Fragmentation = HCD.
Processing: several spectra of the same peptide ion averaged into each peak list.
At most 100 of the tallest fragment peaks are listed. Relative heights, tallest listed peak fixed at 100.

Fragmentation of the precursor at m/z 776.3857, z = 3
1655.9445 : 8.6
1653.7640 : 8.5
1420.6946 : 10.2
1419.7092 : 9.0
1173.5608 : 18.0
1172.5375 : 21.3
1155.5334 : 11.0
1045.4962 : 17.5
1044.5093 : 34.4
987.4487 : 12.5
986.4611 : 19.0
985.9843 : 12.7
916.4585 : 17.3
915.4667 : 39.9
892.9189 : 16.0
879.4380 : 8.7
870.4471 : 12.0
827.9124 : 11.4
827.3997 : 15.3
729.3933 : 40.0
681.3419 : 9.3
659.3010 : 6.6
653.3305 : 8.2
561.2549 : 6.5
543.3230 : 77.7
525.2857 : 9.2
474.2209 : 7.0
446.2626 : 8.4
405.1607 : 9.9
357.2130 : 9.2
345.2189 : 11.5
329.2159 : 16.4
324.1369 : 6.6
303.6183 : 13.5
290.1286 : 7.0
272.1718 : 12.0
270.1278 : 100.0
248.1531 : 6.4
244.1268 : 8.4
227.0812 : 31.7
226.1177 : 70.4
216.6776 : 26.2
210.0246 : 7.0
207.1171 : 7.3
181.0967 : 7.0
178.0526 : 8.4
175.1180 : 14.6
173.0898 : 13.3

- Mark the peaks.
    173.0898 b2
  175.1180 y1
  226.1177 b3-H2O
  244.1268 b3
  248.1531 DK[Label:2H(4)] internal
  272.1718 y5++
  329.2159 a4
  345.2189 y3
  357.2130 b4
  405.1607 WMS internal
  446.2626 y4
  525.2857 b5-H2O
  543.3230 y5
  729.3933 y6
  827.3997 y14++
  827.9124 y14++ isotope
  892.9189 b15++
  915.4667 y8
  916.4585 y8 isotope
  985.9843 y16++
  1044.5093 y9
  1045.4962 y9 isotope
  1155.5334 y10-NH3
  1172.5375 y10
  1419.7092 y12
  1420.6946 y12 isotope
  1653.7640 y14

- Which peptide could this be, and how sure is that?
  * ATAIWMSFDK[Label:2H(4)]QEGEWPTGLR, probability 99%

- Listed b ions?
  b2, b3, b4 and b15.

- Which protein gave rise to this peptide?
  Signal peptidase I (lepB, P00803), residues 297 to 316.

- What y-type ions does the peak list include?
  y1, y3, y4, y5, y6, y8, y9, y10, y12, y14 and y16.